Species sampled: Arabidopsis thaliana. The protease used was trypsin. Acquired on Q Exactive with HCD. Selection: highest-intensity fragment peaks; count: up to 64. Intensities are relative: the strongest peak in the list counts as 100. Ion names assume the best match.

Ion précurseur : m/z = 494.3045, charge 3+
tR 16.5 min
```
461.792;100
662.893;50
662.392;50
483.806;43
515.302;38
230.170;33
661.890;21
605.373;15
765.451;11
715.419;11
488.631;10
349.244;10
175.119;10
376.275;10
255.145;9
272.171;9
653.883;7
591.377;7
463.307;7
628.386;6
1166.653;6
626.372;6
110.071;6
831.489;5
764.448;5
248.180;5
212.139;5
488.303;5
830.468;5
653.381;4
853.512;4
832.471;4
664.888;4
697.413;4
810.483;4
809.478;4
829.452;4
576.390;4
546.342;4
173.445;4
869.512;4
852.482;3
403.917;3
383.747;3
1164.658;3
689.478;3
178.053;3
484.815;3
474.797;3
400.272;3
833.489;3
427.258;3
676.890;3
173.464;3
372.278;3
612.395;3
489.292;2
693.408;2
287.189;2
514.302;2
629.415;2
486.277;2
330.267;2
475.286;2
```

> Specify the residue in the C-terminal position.
R (arginine).

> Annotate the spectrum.
  110.071 imm. H
  175.119 y1
  230.170 whole tag
  255.145 y2-NH3
  272.171 y2
  287.189 b1
  372.278 a2
  383.747 y4++
  400.272 b2
  427.258 y5++
  474.797 y6-H2O++
  475.286 y6-NH3++
  483.806 y6++
  488.303 prec-H2O+++
  488.631 prec-NH3+++
  515.302 b3
  605.373 b7++
  612.395 y3-NH3
  628.386 b4
  697.413 b5-H2O
  715.419 b5
  852.482 b6
  853.512 y5

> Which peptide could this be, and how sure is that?
[TMT6plex]-GIDLSHK[TMT6plex]PR
Assignment confidence: almost certain

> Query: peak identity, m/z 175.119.
Peak m/z 175.119 -> y1: the last residue (R), charge 1+.

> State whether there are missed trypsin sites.
The peptide contains none.

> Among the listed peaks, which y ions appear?
y1, y2, y4, y5 and y6.

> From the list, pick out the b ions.
b1, b2, b3, b4, b5, b6 and b7.